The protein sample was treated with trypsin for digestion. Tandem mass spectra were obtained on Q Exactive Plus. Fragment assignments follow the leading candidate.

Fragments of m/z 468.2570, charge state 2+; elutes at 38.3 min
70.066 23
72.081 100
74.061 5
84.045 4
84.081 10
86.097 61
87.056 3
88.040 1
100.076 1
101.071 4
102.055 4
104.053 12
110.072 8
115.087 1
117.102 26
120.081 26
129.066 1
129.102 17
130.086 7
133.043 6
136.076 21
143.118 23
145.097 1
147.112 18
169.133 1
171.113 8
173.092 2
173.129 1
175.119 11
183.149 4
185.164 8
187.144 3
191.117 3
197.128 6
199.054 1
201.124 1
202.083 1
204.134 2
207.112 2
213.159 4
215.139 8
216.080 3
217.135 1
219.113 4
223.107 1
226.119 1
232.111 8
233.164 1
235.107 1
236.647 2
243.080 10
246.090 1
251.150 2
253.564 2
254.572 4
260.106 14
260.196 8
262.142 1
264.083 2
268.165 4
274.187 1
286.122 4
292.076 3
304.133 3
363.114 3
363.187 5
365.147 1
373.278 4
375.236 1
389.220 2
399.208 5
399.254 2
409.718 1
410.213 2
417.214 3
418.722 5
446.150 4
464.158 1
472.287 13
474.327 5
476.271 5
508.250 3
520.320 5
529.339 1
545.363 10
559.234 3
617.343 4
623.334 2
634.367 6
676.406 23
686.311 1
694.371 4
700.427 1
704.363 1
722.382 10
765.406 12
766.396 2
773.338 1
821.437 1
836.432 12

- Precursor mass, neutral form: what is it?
  Computed: 934.499 Da. Method: (m/z − 1.00728) × 2.

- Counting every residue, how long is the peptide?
  Residues: 8.

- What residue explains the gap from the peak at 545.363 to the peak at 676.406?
  The spacing of 131.043 matches methionine (M), whose residue mass is 131.040.

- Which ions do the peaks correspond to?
  y1 +K 147.112; y2 +L 260.196; y3 +L 373.278; y4 +T 474.327; y5 +A 545.363; y6 +M 676.406; y7 +C(cam) 836.432; y7²⁺ 418.722; b2 +VC(cam) 260.106; y1-H2O 129.102; y1-NH3 130.086; y7-H2O²⁺ 409.718; a2 232.111; internal AT-CO 145.097; internal AT 173.092; internal TL-CO 187.144; internal TL-H2O 197.128; internal TL 215.139; internal C(cam)M-CO 264.083; internal MAT-H2O 286.122; internal C(cam)M 292.076; internal MAT 304.133; internal C(cam)MA 363.114; internal MATL 417.214; imm. V 72.081; imm. T 74.061; imm. K-NH3 84.081; imm. L/I 86.097; imm. M 104.053; imm. C(cam) 133.043

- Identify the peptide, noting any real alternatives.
  VC(cam)MATLLK
Estimated probability: 0.99
Other contenders: none close